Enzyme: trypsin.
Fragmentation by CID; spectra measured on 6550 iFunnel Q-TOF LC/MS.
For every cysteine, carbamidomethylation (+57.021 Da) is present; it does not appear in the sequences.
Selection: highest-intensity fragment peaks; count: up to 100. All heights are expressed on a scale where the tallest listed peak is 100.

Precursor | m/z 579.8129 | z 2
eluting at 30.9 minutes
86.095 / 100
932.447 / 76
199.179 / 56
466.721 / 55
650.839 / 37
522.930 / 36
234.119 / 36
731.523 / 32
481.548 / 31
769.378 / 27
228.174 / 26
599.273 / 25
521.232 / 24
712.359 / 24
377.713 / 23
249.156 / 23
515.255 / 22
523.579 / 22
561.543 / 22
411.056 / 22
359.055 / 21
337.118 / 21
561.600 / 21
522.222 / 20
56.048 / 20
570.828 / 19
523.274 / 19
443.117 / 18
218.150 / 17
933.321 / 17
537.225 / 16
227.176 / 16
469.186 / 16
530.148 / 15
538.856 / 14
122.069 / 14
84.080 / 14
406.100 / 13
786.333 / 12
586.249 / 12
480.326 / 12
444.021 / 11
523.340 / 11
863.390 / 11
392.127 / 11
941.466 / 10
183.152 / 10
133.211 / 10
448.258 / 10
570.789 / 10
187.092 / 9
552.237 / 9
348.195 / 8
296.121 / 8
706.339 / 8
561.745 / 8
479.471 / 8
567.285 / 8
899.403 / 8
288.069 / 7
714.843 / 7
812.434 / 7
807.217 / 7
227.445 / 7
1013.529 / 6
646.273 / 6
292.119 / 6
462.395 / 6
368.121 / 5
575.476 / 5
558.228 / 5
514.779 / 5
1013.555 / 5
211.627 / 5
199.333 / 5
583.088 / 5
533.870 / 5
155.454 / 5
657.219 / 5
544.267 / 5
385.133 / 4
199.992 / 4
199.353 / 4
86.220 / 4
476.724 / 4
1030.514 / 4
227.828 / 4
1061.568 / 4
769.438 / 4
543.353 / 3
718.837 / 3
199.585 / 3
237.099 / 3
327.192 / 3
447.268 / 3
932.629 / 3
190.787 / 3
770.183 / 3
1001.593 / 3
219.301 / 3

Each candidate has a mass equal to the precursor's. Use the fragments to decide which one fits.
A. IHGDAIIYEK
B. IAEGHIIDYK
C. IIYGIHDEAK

C, i.e. IIYGIHDEAK.

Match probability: 0.99
Fragment assignments:
* 84.080 = K-NH3 immonium
* 86.095 = L/I immonium
* 199.179 = a2
* 218.150 = y2
* 227.176 = b2
* 447.268 = b4
* 466.721 = y8(2+)
* 523.274 = y9(2+)
* 599.273 = y5
* 712.359 = y6
* 769.378 = y7
* 812.434 = b7
* 932.447 = y8
* 941.466 = b8